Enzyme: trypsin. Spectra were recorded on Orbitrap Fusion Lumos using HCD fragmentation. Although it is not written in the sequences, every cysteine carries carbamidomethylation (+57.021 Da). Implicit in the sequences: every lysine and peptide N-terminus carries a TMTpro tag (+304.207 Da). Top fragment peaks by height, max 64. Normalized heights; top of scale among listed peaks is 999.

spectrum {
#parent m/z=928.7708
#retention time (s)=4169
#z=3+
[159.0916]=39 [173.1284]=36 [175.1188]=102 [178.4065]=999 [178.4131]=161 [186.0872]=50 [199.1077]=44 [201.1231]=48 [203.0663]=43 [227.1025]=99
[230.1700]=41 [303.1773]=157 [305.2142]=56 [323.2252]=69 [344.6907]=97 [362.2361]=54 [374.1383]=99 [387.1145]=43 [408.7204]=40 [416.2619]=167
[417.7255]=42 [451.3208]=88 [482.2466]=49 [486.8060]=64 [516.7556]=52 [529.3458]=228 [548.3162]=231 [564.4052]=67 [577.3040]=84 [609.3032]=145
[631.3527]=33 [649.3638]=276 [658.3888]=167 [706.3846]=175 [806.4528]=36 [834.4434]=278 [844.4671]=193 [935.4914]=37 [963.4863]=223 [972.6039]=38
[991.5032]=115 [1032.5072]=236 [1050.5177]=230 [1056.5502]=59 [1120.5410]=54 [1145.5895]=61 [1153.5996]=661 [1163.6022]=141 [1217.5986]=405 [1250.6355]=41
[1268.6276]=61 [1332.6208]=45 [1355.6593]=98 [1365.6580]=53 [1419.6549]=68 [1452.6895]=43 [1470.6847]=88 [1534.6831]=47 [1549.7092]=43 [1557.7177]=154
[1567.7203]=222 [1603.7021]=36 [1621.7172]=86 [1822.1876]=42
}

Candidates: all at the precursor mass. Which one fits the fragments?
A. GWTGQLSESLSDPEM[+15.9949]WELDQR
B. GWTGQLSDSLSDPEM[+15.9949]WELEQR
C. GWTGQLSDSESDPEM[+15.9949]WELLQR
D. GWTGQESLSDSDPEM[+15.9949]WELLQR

Choice D, GWTGQESLSDSDPEM[+15.9949]WELLQR. Series b and y, matched ions: 11 for A, 7 for B, 20 for C and 26 for D.

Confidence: 90%
Peak annotations: 159.09 is imm(W), 173.13 is internal-SL-CO, 175.12 is y1, 186.09 is internal-GQ, 199.11 is internal-PE-CO, 201.12 is internal-SL, 203.07 is internal-SD, 227.10 is internal-PE, 303.18 is y2, 305.21 is cleaved tag, 362.24 is b1, 374.14 is internal-PEM[+15.9949], 416.26 is y3, 529.35 is y4, 548.32 is b2, 577.30 is y9-CH4SO(2+), 609.30 is y9(2+), 631.35 is b3-H2O, 649.36 is b3, 658.39 is y5, 706.38 is b4, 806.45 is a5, 834.44 is b5, 844.47 is y6, 935.49 is a6, 963.49 is b6, 991.50 is y7, 1032.51 is b7-H2O, 1050.52 is b7, 1056.55 is y8-CH4SO, 1120.54 is y8, 1145.59 is b8-H2O, 1153.60 is y9-CH4SO, 1163.60 is b8, 1217.60 is y9, 1250.64 is b9, 1268.63 is y10-CH4SO, 1332.62 is y10, 1355.66 is y11-CH4SO, 1365.66 is b10, 1419.65 is y11, 1452.69 is b11, 1470.68 is y12-CH4SO, 1534.68 is y12, 1549.71 is b12-H2O, 1557.72 is y13-CH4SO, 1567.72 is b12, 1603.70 is y13-H2O, 1621.72 is y13